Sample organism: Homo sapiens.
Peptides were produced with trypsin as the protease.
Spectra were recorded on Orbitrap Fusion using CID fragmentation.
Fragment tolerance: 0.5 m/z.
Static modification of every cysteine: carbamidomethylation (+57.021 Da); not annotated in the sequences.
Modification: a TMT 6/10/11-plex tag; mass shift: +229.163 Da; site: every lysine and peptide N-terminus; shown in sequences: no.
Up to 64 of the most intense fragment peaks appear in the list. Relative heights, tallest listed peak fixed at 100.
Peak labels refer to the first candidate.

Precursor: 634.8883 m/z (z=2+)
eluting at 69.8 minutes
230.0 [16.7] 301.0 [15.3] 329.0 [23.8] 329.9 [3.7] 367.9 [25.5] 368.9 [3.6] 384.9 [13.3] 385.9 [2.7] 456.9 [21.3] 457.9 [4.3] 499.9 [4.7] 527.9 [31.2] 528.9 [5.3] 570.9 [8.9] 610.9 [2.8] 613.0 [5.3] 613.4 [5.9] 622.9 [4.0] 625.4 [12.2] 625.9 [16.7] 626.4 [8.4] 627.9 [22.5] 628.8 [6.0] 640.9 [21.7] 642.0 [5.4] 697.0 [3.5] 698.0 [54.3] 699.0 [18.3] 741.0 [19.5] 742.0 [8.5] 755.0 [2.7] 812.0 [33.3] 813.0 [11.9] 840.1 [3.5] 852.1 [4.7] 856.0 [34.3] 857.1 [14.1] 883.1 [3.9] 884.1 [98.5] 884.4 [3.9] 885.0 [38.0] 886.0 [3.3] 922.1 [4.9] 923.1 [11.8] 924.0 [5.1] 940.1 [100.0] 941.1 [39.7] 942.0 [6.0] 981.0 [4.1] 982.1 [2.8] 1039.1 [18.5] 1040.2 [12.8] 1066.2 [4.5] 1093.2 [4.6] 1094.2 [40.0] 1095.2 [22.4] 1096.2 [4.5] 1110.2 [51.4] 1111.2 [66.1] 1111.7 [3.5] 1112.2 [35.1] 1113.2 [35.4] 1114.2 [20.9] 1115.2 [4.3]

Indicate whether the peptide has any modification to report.
No.

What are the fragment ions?
384.9 y3
570.9 y4
627.9 y5
741.0 y6
812.0 y7
940.1 y8
329.0 b1
456.9 b2
527.9 b3
640.9 b4
698.0 b5
884.1 b6
1094.2 b8
367.9 y3-NH3
610.9 y5-NH3
923.1 y8-NH3
622.9 b4-H2O
301.0 a1
499.9 a3
613.0 a4
1066.2 a8
625.4 prec-H2O++
368.9 y3-NH3 M+1
385.9 y3 M+1
457.9 b2 M+1
528.9 b3 M+1
628.8 y5 M+1
642.0 b4 M+1
699.0 b5 M+1
742.0 y6 M+1
813.0 y7 M+1
924.0 y8-NH3 M+1
941.1 y8 M+1
1095.2 b8 M+1

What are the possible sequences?
  VQALGWPLR (98%)